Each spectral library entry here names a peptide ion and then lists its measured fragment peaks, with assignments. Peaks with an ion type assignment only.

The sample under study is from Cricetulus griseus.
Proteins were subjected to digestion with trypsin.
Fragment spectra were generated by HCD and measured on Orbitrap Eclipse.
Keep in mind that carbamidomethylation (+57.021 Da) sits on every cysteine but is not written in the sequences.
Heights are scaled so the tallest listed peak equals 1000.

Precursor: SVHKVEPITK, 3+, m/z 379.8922
(129.102, 904) [y1-H2O]|(130.086, 271) [y1-NH3]|(147.112, 306) [y1]|(159.112, 1000) [a2]|(187.108, 124) [b2]|(229.652, 128) [y4++]|(237.132, 59) [internal VH]|(248.160, 319) [y2]|(266.161, 100) [internal HK]|(312.191, 68) [internal PIT]
(317.857, 78) [y8+++]|(324.168, 92) [b3]|(365.231, 49) [internal VHK]|(389.219, 86) [b7++]|(458.297, 289) [y4]|(467.279, 70) [y8-H2O++]|(476.284, 616) [y8++]|(494.271, 99) [internal HKVE]|(680.375, 76) [b6]|(686.411, 139) [y6]
(814.503, 77) [y7]
P(correct): 0.99

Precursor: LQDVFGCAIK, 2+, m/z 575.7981
(120.080, 193) [immonium F]|(129.102, 93) [y1-H2O]|(147.112, 92) [y1]|(225.123, 170) [b2-NH3]|(242.149, 380) [b2]|(244.092, 95) [internal QD]|(260.199, 43) [y2]|(331.233, 50) [y3]|(345.157, 40) [internal CAI]|(357.177, 223) [b3]
(436.161, 64) [internal FGCA]|(510.255, 167) [y9-H2O++]|(519.262, 35) [y9++]|(548.284, 243) [y5]|(695.353, 434) [y6]|(794.420, 182) [y7]|(909.447, 1000) [y8]|(1020.481, 167) [y9-NH3]|(1037.511, 70) [y9]
P(correct): 0.99

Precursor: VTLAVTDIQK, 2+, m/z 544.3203
(129.102, 203) [y1-H2O]|(130.086, 73) [y1-NH3]|(143.118, 52) [internal AV-CO]|(147.112, 145) [y1]|(157.133, 170) [internal LA-CO]|(171.113, 41) [internal AV]|(173.128, 620) [a2]|(183.112, 255) [b2-H2O]|(185.128, 136) [internal LA]|(187.144, 226) [internal TL-CO]
(189.088, 22) [internal TD-CO]|(197.130, 22) [internal TL-H2O]|(201.123, 514) [b2]|(215.138, 135) [internal TL]|(217.082, 22) [internal TD]|(229.118, 23) [internal DI]|(242.149, 45) [internal IQ]|(257.159, 52) [y2-H2O]|(258.144, 75) [y2-NH3]|(275.171, 189) [y2]
(284.198, 51) [internal LAV]|(286.176, 75) [internal TLA]|(296.196, 373) [b3-H2O]|(314.207, 37) [b3]|(316.148, 45) [internal VTD]|(330.168, 41) [internal TDI]|(352.203, 28) [y6++]|(357.248, 31) [a4]|(367.231, 33) [b4-H2O]|(385.244, 141) [b4]
(387.187, 62) [internal AVTD]|(388.253, 125) [y3]|(429.231, 29) [internal VTDI]|(458.223, 38) [internal TDIQ]|(503.282, 124) [y4]|(535.311, 35) [parent-H2O++]|(586.322, 28) [y5-H2O]|(604.328, 481) [y5]|(685.387, 21) [y6-H2O]|(703.396, 643) [y6]
(774.432, 1000) [y7]|(869.508, 32) [y8-H2O]|(887.517, 755) [y8]|(988.566, 235) [y9]
P(correct): 0.99

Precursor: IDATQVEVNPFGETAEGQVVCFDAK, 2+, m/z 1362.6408
(200.140, 35) [y2-H2O]|(218.150, 74) [y2]|(229.118, 67) [b2]|(230.114, 66) [internal TQ]|(300.155, 43) [b3]|(301.150, 50) [internal ATQ]|(329.180, 45) [internal TQV]|(333.177, 95) [y3]|(357.178, 45) [internal QVE]|(383.191, 52) [b4-H2O]
(400.217, 43) [internal ATQV]|(401.205, 73) [b4]|(416.178, 118) [internal DATQ]|(480.242, 136) [y4]|(511.254, 119) [b5-H2O]|(512.235, 65) [b5-NH3]|(529.262, 201) [b5]|(610.318, 133) [b6-H2O]|(611.304, 76) [b6-NH3]|(628.331, 254) [b6]
(640.273, 416) [y5]|(739.348, 394) [y6]|(757.371, 218) [b7]|(838.415, 194) [y7]|(856.445, 167) [b8]|(877.900, 87) [y16++]|(952.473, 56) [b9-H2O]|(953.457, 112) [b9-NH3]|(966.471, 45) [y8]|(970.489, 174) [b9]
(1023.484, 302) [y9]|(1152.538, 193) [y10]|(1197.577, 43) [b11-NH3]|(1214.585, 59) [b11]|(1223.563, 132) [y11]|(1324.629, 174) [y12]|(1453.649, 95) [y13]|(1510.695, 279) [y14]|(1657.740, 82) [y15]|(1736.785, 67) [y16-H2O]
(1737.775, 97) [y16-NH3]|(1754.812, 1000) [y16]|(1850.836, 42) [y17-H2O]|(1851.855, 68) [y17-NH3]|(1868.845, 569) [y17]|(1967.941, 230) [y18]|(1968.906, 219) [b19-NH3]|(2079.947, 42) [y19-NH3]|(2196.066, 83) [y20]
P(correct): 0.99

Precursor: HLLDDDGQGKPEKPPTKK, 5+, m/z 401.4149
(223.154, 506) [a2]|(251.150, 1000) [b2]|(275.207, 210) [y2]|(285.684, 453) [y5++]|(346.224, 517) [b3-H2O]|(364.234, 563) [b3]|(432.251, 224) [y12+++]|(432.585, 274) [y12+++ M+1]|(462.776, 461) [y8++]|(479.258, 369) [b4]
(555.337, 248) [y10++]|(566.290, 287) [a5]|(570.359, 654) [y5]|(594.296, 240) [b5]
P(correct): 0.99